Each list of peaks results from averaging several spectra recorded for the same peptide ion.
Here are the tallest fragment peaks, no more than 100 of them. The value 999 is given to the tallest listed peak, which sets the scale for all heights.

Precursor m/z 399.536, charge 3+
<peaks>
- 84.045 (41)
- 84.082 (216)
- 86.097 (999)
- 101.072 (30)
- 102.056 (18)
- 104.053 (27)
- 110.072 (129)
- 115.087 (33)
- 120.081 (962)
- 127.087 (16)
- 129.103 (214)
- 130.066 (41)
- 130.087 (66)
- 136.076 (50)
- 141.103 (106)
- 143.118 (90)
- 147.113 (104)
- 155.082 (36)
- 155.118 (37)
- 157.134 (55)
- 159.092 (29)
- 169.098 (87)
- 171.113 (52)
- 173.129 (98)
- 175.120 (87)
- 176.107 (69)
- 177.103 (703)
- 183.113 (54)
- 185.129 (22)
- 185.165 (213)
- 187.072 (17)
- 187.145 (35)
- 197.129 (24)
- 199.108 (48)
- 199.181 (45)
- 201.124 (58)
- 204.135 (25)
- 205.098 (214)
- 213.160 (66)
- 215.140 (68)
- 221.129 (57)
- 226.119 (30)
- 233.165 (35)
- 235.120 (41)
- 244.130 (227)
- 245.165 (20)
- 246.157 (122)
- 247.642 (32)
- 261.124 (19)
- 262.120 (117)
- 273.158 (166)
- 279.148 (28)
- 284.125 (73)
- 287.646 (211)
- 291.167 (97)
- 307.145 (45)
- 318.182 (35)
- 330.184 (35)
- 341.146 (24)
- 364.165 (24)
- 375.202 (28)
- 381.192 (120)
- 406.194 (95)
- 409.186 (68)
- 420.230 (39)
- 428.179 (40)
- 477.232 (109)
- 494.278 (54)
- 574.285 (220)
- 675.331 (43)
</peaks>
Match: GFGFITPADGSK (99%)
Modified residues: none
Chemical formula: C55H81N13O17
Matched intensity: 71%
Bond coverage: 9 of 11
Species: Escherichia coli
Order taken from the database: G1-F2, G10-S11
Fragment matches:
y(1)	147.113
y(3)	291.167
y(4)	406.194
y(5)	477.232
y(6)	574.285
y(6) 2+	287.646
y(7)	675.331
b(2)	205.098
b(3)	262.120
b(4)	409.186
y(1)-H2O	129.103
y(1)-NH3	130.087
y(3)-H2O	273.158
a(2)	177.103
a(4)	381.192
internal-PA-CO	141.103
internal-PA	169.098
internal-TP-CO	171.113
internal-AD	187.072
internal-IT-CO	187.145
internal-IT-H2O	197.129
internal-TP	199.108
internal-IT	215.140
internal-PAD	284.125
internal-GFI	318.182
internal-PADG	341.146
internal-PADGS	428.179
imm. K-NH3	84.082
imm. L/I	86.097
imm. F	120.081

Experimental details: In terms of species, the sample is from Escherichia coli. Which fragmentation method? HCD.